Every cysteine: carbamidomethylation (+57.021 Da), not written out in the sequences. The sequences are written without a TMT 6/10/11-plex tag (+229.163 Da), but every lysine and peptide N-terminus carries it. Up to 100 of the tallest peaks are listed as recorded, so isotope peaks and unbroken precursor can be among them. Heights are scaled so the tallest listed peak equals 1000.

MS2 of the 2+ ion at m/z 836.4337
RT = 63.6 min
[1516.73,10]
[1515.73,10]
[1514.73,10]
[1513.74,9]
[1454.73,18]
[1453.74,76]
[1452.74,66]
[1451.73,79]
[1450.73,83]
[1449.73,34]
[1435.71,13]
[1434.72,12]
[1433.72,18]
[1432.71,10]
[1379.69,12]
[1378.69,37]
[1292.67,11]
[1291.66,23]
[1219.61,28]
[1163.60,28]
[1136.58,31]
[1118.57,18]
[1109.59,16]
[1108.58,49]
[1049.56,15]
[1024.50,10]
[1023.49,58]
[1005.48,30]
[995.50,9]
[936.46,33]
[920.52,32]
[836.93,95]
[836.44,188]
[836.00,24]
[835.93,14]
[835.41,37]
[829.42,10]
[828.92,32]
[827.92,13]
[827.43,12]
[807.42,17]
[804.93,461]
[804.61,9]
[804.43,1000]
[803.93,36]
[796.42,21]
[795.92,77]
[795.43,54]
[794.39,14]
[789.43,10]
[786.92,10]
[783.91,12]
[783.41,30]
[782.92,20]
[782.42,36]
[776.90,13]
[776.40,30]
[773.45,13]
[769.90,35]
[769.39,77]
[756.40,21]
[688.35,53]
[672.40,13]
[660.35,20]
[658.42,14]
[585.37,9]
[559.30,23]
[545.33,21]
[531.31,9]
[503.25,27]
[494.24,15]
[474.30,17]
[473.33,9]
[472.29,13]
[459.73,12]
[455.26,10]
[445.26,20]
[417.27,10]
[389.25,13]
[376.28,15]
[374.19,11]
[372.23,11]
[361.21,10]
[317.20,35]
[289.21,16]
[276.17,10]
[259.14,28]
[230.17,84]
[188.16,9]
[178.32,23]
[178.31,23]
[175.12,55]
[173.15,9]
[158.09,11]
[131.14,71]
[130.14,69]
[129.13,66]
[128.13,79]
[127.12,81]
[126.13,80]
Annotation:
y1 175.12
y2 276.17
y3 389.25
b1 317.20
b2 445.26
b3 559.30
b4 688.35
b6 936.46
b7 1023.49
b8 1136.58
y1-17 158.09
y2-17 259.14
y3-17 372.23
y4-64 472.29
y5-64 585.37
y6-64 672.40
y7-64 773.45
y8-64 920.52
y9-64 1049.56
y10-64 1163.60
y11-64 1291.66
b7-18 1005.48
b8-18 1118.57
b9-64 1219.61
b10-18 1378.69
a1 289.21
a2 417.27
a3 531.31
a4 660.35
a7 995.50
a8 1108.58
precursor-64(2+) 804.43
precursor-18(2+) 827.43
precursor(2+) 836.44
intact tag 230.17
reporter ion 126.13
reporter ion 127.12
reporter ion 128.13
reporter ion 129.13
reporter ion 130.14
reporter ion 131.14
precursor-64(2+) isotope 804.93
precursor(2+) isotope 836.93
b7 isotope 1024.50
a8 isotope 1109.59
y11-64 isotope 1292.67
b10-18 isotope 1379.69
Proposed peptide: SQNEFTSIM(ox)LTR, probability 0.99
PTMs: oxidation on M9
Elemental formula: C68[13C]4H119N18[15N]O24S
Explained intensity: 70%
Cleavages seen: 10 of 11
Neutral mass: 1670.853 Da

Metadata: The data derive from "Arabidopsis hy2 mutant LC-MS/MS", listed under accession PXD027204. Source organism: Arabidopsis thaliana. Recorded for this sample: strain: Col-4; material: seedlings; genotype: wild type; medium: half-strength Murashige and Skoog, 1% sucrose, agar; fraction: 5. Digestion enzyme: trypsin. For these measurements the instrument was Orbitrap Fusion Lumos and fragmentation was done by HCD.